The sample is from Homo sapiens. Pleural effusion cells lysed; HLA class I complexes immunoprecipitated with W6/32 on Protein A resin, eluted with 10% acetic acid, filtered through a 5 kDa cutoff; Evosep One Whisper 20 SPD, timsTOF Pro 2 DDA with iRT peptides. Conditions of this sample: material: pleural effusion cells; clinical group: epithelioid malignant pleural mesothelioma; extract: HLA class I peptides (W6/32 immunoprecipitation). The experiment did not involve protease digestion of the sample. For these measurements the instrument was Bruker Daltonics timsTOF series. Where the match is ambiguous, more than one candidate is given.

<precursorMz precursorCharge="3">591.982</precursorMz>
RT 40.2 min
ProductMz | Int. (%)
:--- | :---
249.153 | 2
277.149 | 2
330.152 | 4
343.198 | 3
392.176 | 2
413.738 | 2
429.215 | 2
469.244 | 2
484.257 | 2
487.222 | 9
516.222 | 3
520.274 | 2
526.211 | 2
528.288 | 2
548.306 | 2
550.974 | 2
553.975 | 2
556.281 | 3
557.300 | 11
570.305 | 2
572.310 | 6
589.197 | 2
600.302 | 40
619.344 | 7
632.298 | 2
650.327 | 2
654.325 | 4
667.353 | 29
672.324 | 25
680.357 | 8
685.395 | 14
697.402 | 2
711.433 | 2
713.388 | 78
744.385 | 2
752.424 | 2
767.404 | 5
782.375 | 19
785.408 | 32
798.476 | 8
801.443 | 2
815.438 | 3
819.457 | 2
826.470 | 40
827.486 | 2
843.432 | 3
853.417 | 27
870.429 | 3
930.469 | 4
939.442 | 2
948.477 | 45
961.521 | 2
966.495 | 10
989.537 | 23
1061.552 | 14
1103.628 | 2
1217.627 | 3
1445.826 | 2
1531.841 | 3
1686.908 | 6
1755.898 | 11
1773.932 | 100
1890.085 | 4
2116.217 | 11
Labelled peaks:
- 557.300: y5
- 672.324: y6
- 785.408: y7
- 948.477: y8
- 1061.552: y9
- 487.222: b4
- 600.302: b5
- 713.388: b6
- 826.470: b7
- 413.738: b7(2+)
- 989.537: b8
- 1217.627: b10
- 1531.841: b13
- 654.325: y6-H2O
- 767.404: y7-H2O
- 930.469: y8-H2O
- 572.310: a5
- 685.395: a6
- 798.476: a7
- 1773.932: parent
- 249.153: int(IY-CO)
- 277.149: int(IY)
- 343.198: int(DKV)
- 392.176: int(YLD)
- 520.274: int(YLDK)
- 827.486: b7+i
Likeliest peptide: DRNTLIIYLDKVSHS, 99%
Calculated monoisotopic mass: 1772.9421 Da; Share of listed intensity explained: 71%; Cleavages seen: 8 of 14; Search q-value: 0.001; Protein: Complement C3 (C3, P01024); Protein positions: 1440-1454; Taxon: Homo sapiens; Measured neutral mass: 1772.924 Da; Stretches of unproven order: D1-T4, K11-S13, H14-S15